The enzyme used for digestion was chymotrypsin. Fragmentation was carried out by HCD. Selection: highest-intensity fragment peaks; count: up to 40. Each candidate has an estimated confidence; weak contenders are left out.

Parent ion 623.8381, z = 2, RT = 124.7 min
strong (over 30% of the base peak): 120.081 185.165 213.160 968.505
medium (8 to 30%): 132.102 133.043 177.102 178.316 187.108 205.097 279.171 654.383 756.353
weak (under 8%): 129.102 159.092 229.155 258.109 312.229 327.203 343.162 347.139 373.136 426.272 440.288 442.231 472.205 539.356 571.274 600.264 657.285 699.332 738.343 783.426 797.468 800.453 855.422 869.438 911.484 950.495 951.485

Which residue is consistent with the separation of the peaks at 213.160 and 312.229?
The residue matching the gap of 99.069 is valine (V), residue mass 99.068.

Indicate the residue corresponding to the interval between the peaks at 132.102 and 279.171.
Subtraction gives 147.069, which matches the residue mass of phenylalanine (F) (147.068).

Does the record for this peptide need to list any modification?
Nope.

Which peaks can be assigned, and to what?
y1 +L = 132.102 | y2 +F = 279.171 | b2 +VI = 213.160 | b3 +V = 312.229 | b5 +GG = 426.272 | b6 +L = 539.356 | b7 +D = 654.383 | b8 +E = 783.426 | b9 +Q = 911.484 | b10 +G = 968.505 | b10-H2O = 950.495 | b10-NH3 = 951.485 | a2 = 185.165 | internal GF-CO = 177.102 | internal GF = 205.097 | internal EQ = 258.109 | internal IVGG = 327.203 | internal GGLD = 343.162 | internal DEQ = 373.136 | immonium F = 120.081

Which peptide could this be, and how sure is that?
VIVGGLDEQGFL (very strong)

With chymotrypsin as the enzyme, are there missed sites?
Yes, 2; the enzyme did not cut after L6 and F11.

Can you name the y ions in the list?
y1 and y2.